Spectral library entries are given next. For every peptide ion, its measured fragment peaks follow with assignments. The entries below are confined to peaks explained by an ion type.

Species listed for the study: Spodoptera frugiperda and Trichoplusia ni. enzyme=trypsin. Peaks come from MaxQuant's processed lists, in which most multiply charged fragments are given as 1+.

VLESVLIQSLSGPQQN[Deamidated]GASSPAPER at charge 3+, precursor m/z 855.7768
[175.120 7.85][y1] [185.165 15.77][a2] [213.160 16.82][b2] [226.119 12.51][int PQ] [242.150 4.39][int IQ] [283.140 4.04][int GPQ]
[300.192 4.54][int SVL] [311.171 4.24][int IQS-H2O] [326.244 4.00][int VLI] [329.181 4.79][int IQS] [342.204 8.68][b3] [354.178 7.15][int PQQ]
[384.183 7.78][y3-NH3] [401.214 24.85][y3] [411.226 16.63][b4-H2O] [429.236 13.26][b4] [500.307 4.32][a5] [510.294 18.55][b5-H2O]
[528.300 15.10][b5] [552.270 4.12][y5-NH3] [569.305 42.97][y5] [623.380 10.10][b6-H2O] [641.391 19.67][b6] [656.334 23.32][y6]
[670.313 14.67][y13 2+] [698.827 4.85][y14 2+] [736.463 3.88][b7-H2O] [743.369 35.64][y7] [754.476 5.75][b7] [814.406 15.70][y8]
[871.428 55.18][y9] [897.414 5.21][y18-H2O 2+] [968.436 5.47][y10-H2O] [969.436 5.84][y10-NH3] [986.455 100.00][y10] [1097.488 17.13][y11-NH3]
[1114.515 45.65][y11] [1225.555 14.14][y12-NH3] [1242.575 6.26][y12] [1322.604 15.87][y13-NH3] [1339.630 15.56][y13] [1396.660 11.92][y14]
[1465.650 9.76][y15-H2O] [1483.684 27.73][y15]
Confidence in the match: firm, 99%

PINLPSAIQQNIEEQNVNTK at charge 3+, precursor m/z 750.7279
[129.102 13.78][y1-H2O] [147.114 13.34][y1] [183.149 14.60][a2] [211.143 14.95][b2] [243.134 10.08][int IE] [325.186 66.16][b3]
[362.205 44.38][y3] [410.277 14.88][a4] [438.273 45.19][b4] [625.337 12.24][int PSAIQQ] [676.377 12.57][b7-NH3] [693.391 77.25][b7]
[806.477 15.14][b8] [832.421 22.57][y7] [961.467 100.00][y8] [1074.551 35.62][y9] [1188.569 14.51][y10]
Confidence in the match: firm, 99%